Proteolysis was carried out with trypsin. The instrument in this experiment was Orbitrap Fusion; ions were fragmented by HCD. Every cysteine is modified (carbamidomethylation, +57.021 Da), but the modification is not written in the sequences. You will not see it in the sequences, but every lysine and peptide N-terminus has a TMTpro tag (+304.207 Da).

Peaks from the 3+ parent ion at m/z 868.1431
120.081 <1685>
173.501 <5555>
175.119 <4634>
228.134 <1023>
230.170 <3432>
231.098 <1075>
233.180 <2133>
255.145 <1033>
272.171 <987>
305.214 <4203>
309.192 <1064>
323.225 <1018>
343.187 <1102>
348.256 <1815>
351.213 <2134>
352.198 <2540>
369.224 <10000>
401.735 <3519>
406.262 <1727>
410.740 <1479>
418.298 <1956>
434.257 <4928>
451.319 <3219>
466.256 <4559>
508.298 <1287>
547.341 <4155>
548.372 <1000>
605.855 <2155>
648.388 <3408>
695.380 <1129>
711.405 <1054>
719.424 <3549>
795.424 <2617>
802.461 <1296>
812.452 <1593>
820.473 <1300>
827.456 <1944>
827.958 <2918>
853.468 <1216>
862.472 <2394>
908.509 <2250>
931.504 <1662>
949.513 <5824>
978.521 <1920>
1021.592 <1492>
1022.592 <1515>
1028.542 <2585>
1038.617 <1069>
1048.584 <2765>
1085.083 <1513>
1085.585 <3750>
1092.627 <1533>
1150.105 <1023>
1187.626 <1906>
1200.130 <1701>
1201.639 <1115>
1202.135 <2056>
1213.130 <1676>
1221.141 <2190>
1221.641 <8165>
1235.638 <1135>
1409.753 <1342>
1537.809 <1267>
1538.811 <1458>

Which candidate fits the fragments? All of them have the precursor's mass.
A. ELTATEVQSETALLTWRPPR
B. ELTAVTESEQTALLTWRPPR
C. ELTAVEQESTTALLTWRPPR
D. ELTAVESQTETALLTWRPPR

Option A. How many b and y ions does each candidate match? 17 for A, 14 for B, 13 for C and 13 for D.

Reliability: 99%
Peak annotations: y1 (175.119), internal VQ (228.134), internal TE (231.098), y2-NH3 (255.145), y2 (272.171), cleaved tag (305.214), internal WR (343.187), y3-H2O (351.213), y3-NH3 (352.198), y3 (369.224), a1 (406.262), b1 (434.257), y4-NH3 (508.298), b2 (547.341), y10++ (605.855), b3 (648.388), y5 (711.405), b4 (719.424), y6-NH3 (795.424), b5-H2O (802.461), y6 (812.452), b5 (820.473), y14++ (827.456), y14++ isotope (827.958), precursor-NH3+++ (862.472), y7-NH3 (908.509), b6-H2O (931.504), b6 (949.513), y8-NH3 (1021.592), y8-NH3 isotope (1022.592), y18++ (1028.542), y8 (1038.617), b7 (1048.584), y19++ (1085.083), y19++ isotope (1085.585), y9-NH3 (1092.627), y12-NH3 (1409.753), y13-NH3 (1537.809), y13-NH3 isotope (1538.811)